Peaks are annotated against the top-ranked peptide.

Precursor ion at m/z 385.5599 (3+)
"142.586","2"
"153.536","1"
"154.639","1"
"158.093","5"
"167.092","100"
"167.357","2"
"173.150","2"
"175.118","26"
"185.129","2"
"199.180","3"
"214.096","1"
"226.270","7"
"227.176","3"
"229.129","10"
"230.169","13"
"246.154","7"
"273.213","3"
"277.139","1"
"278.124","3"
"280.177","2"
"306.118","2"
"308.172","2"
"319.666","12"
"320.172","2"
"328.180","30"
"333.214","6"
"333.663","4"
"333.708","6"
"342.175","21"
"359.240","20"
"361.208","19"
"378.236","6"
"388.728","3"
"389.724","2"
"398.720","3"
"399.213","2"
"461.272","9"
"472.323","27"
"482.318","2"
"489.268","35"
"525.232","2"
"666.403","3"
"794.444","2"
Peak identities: 158.093 y1-NH3+ | 175.118 y1+ | 185.129 int. IA | 199.180 int. LI-CO | 227.176 int. LI | 229.129 y2-NH3+ | 230.169 tag ion | 246.154 y2+ | 280.177 int. H[Carbamidomethyl]L-CO | 308.172 int. H[Carbamidomethyl]L | 333.214 a1+ | 333.663 b3-NH3++ | 333.708 y5++ | 342.175 b3++ | 359.240 y3+ | 361.208 b1+ | 398.720 b4++ | 461.272 a2+ | 472.323 y4+ | 489.268 b2+ | 666.403 y5+
Best match: [TMT6plex]-MQH[Carbamidomethyl]LIAR, 90%
Modified residues: a TMT 6/10/11-plex tag on the N-terminus and carbamidomethylation on H3; Elemental formula: C47[13C]4H88N15[15N]O12S; Calculated monoisotopic mass: 1153.6593 Da; Error: -1.2 ppm; Backbone bonds with an ion: 6 of 6; Organism: Homo sapiens

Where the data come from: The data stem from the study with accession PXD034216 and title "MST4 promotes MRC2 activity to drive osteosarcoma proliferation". Sample: Homo sapiens. Sample details: strain: SaOS-2; material: osteosarcoma cells; tmt mix: MST4 overexpression and empty vector control, three replicates each. Digestion was done with trypsin. Instrument: Orbitrap Fusion (fragmentation by HCD).